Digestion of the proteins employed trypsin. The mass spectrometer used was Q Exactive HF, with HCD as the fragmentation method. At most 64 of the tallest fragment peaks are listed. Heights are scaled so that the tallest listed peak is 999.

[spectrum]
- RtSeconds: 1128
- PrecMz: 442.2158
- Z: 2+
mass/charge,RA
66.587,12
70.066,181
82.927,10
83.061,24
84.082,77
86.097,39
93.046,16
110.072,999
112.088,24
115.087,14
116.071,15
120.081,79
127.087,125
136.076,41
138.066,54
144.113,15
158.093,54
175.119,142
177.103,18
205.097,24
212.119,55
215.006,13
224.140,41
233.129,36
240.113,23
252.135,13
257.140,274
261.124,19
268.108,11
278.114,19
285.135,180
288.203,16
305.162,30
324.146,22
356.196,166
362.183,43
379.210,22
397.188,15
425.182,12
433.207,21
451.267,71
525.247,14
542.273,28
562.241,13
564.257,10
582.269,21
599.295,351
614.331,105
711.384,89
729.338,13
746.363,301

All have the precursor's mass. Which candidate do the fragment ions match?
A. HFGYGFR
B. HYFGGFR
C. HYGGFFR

A, HFGYGFR.

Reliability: 99%
Identified fragments: 175.119 = y1; 379.210 = y3; 542.273 = y4; 599.295 = y5; 746.363 = y6; 285.135 = b2; 562.241 = b5; 158.093 = y1-17; 305.162 = y2-17; 362.183 = y3-17; 525.247 = y4-17; 582.269 = y5-17; 729.338 = y6-17; 324.146 = b3-18; 257.140 = a2; 433.207 = prec-18^2+; 177.103 = internal FG-28; 205.097 = internal FG; 278.114 = internal GYG; 425.182 = internal FGYG; 110.072 = immonium H; 112.088 = immonium R-17; 120.081 = immonium F; 136.076 = immonium Y